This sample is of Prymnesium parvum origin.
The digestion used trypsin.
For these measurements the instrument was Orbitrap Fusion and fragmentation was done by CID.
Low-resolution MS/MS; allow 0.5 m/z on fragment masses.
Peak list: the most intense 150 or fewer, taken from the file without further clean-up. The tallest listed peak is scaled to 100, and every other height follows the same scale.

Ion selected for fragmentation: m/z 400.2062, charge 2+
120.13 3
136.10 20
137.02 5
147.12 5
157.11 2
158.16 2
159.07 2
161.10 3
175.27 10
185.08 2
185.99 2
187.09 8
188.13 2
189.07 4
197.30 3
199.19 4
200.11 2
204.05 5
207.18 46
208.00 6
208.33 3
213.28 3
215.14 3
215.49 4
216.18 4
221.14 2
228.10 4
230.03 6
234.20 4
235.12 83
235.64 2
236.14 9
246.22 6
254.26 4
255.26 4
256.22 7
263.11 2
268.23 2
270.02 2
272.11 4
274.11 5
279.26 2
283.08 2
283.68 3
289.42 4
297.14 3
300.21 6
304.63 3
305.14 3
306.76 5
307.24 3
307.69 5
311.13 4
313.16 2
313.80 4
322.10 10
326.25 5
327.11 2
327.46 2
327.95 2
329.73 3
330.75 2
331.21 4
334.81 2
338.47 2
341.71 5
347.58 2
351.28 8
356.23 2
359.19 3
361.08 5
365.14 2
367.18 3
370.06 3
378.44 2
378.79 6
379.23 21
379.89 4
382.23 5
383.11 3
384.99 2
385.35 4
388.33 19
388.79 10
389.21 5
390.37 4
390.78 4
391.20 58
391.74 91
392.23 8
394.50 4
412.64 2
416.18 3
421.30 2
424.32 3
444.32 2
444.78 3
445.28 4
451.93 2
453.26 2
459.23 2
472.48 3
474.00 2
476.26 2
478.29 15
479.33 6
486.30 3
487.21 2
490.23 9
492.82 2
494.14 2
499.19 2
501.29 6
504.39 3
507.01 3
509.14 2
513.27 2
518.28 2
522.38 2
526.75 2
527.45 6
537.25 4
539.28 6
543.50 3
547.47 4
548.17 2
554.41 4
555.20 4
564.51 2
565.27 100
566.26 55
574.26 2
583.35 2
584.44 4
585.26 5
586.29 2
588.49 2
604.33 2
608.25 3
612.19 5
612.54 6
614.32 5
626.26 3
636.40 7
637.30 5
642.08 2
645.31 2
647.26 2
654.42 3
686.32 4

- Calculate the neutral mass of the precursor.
  M = (m/z − 1.00728) × 2 = 798.398 Da.

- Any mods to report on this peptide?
  No modification to report.

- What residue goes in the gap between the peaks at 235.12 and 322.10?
  The spacing of 86.98 matches serine (S), whose residue mass is 87.03.

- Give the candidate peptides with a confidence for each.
  YASGFVR (confidence 0.98)

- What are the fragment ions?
  175.27 is y1; 421.30 is y3; 478.29 is y4; 565.27 is y5; 636.40 is y6; 235.12 is b2; 322.10 is b3; 379.23 is b4; 207.18 is a2; 391.20 is precursor-H2O(2+); 120.13 is imm. F; 479.33 is y4 isotope

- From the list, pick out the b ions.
  b2, b3 and b4.

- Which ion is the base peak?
  The ion at m/z 565.27 is y5, corresponding to the last 5 residues (SGFVR), charge 1+.

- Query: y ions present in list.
  y1, y3, y4, y5 and y6.

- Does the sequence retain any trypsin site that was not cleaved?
  The peptide contains none.